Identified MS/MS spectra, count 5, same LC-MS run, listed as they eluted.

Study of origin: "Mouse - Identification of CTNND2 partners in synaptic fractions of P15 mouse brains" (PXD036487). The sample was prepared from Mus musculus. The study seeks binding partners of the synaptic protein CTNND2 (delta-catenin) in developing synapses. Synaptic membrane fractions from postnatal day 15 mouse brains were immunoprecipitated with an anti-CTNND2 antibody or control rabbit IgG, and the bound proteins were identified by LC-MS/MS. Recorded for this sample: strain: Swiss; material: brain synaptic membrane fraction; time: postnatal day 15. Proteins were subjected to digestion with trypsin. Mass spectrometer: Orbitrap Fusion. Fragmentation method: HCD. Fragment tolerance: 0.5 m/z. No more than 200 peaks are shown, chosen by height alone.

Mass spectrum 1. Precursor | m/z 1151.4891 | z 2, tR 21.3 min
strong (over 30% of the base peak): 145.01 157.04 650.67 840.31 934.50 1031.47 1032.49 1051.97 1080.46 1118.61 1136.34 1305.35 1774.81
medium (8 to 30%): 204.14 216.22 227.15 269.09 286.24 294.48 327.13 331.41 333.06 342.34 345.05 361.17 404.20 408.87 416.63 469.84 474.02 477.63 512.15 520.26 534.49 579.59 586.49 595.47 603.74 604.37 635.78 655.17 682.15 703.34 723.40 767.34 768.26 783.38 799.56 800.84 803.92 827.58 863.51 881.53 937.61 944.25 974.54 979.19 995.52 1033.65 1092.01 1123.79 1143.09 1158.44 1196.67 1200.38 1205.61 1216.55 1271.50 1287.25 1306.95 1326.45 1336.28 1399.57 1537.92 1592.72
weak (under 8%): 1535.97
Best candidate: SQEYDSGNDTSSPPSTQTSSAR - confident, 99%
Mods: none | Formula: C90H140N28O43 | Bond coverage: 11 of 21 | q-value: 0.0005
What each peak is: y1-H2O 157.04, b2 216.22, b3-H2O 327.13, y3 333.06, b3 345.05, b7 767.34, y17++ 840.31, b8-H2O 863.51, b8 881.53, y9 934.50, y10 1031.47, y10 isotope 1032.49, b10-NH3 1080.46, y11 1118.61, y12 1205.61, b12 1271.50, y15 1535.97, y16 1592.72

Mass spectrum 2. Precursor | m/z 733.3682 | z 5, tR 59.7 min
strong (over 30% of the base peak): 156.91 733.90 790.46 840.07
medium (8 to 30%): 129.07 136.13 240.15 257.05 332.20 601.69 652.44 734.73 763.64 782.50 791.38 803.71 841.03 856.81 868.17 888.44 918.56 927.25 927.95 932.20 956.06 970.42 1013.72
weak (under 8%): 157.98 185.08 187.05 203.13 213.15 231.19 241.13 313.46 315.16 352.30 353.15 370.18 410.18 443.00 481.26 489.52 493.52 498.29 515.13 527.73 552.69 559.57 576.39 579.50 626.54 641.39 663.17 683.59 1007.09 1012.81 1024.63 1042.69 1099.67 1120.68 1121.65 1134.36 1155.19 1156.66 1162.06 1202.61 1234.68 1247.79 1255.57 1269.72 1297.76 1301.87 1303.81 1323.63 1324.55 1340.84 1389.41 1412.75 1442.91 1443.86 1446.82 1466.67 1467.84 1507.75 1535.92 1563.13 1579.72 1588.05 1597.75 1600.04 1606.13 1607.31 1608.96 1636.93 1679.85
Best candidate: QQIGAQEGGPFRAPSVETMVLYTGEKPSEKDQGK - confident, 99%
Mods: none | Formula: C158H252N44O54S | Bond coverage: 15 of 33 | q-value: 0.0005
What each peak is: y1-H2O or b2++ 129.07, imm(Y) 136.13, y2-NH3 187.05, b2-NH3 240.15, b2 257.05, y3-NH3 315.16, y3 332.20, b3-H2O 352.30, b3 370.18, b4-NH3 410.18, b5-NH3 481.26, b5 498.29, y11++ 601.69, y12++ 652.44, y14++ 790.46, y15++ 840.07, b17-H2O++ 868.17, y8 888.44, b18-H2O++ 918.56, b18++ 927.95, y25+++ 932.20, y17++ 956.06, y27+++ 970.42, b20++ 1042.69, y21++ 1162.06, y11 1202.61, b12 1269.72, y12 1303.81, b13-NH3 1323.63

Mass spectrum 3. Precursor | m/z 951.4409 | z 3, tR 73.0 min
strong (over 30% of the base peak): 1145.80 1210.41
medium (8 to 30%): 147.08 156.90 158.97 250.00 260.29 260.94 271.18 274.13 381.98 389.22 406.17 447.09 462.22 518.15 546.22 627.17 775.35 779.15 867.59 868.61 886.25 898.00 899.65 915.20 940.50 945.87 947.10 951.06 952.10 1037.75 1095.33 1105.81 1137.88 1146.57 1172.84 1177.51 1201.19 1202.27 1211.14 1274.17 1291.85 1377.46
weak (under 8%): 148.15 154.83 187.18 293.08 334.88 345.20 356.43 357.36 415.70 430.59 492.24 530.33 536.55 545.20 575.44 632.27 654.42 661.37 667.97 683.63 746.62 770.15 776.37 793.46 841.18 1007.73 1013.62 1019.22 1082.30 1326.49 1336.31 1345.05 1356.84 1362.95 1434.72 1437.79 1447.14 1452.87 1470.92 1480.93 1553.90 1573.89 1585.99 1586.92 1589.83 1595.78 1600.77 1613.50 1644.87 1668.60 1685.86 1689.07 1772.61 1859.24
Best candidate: VGNYETDTNSSVDQEKFYAELSDLK - confident, 99%
Mods: none | Formula: C123H186N30O48 | Bond coverage: 15 of 24 | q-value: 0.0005
What each peak is: y1 147.08, b2 156.90, y2 260.29, b3 271.18, a4 406.17, y4 462.22, b5-H2O 545.20, b5-NH3 546.22, y5 575.44, y7 775.35, b7 779.15, y13++ 793.46, y15++ 886.25, y23+++ 899.65, prec-H2O+++ 945.87, y18++ 1037.75, y19++ 1095.33, y20++ 1145.80, y21-H2O++ 1201.19, y21++ 1210.41, y22++ 1291.85, y24++ 1377.46, y12-H2O 1452.87, y12 1470.92, y13 1585.99, y13 isotope 1586.92

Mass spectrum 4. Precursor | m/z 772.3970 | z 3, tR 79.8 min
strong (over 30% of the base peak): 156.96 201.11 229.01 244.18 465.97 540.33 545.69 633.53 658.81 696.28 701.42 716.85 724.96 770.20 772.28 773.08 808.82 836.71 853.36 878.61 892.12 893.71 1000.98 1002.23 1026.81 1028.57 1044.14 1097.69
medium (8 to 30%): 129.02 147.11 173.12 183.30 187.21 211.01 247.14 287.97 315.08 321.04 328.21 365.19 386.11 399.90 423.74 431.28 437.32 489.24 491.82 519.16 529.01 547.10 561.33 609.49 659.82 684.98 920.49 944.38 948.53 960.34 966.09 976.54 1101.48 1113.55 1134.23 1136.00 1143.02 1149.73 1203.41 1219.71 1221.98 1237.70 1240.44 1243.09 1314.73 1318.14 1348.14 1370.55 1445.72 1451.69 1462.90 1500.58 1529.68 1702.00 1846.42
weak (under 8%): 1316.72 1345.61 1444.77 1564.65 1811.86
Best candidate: DLSGFYRHLLNQAVGEEAAPK - confident, 99%
Mods: none | Formula: C103H159N29O32 | Bond coverage: 12 of 20 | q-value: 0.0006
What each peak is: y1-H2O 129.02, y1 147.11, b4++ 187.21, a2 201.11, b2-H2O 211.01, b2 229.01, y2 244.18, y3 315.08, y4 386.11, b11++ 658.81, y7 701.42, b15++ 836.71, b16-H2O++ 892.12, a8 948.53, b8 976.54, b18++ or y18++ 1000.98, y19++ 1044.14, y11 1113.55, b11 1316.72, b12 1444.77

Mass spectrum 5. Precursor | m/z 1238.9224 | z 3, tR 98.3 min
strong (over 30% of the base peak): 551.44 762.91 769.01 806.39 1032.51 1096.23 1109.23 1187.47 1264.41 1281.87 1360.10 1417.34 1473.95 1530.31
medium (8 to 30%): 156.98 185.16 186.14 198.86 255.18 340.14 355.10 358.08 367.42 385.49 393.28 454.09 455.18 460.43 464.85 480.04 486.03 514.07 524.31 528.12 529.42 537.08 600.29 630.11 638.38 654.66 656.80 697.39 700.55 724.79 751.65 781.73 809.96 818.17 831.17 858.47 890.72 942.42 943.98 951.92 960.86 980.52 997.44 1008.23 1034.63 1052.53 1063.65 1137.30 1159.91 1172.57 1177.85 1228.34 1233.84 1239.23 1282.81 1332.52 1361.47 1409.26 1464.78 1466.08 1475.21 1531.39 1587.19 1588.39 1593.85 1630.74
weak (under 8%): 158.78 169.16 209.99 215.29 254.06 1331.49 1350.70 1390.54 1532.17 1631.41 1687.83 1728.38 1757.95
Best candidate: ALLGTSLLLDGVESESDEEFFDAEDGDSQAARTVK - fairly confident, 90%
Mods: none | Formula: C158H248N40O63 | Bond coverage: 13 of 34 | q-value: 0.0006
What each peak is: a2 156.98, b2 185.16, b4 355.10, b7-H2O 638.38, b10 997.44, y18++ 1008.23, y10 1032.51, y20++ 1109.23, y33+++ 1177.85, y23++ 1281.87, y24++ 1331.49, y25-H2O++ 1350.70, y26++ 1417.34, y27++ 1473.95, y28++ 1530.31, y29++ 1587.19, y30++ 1630.74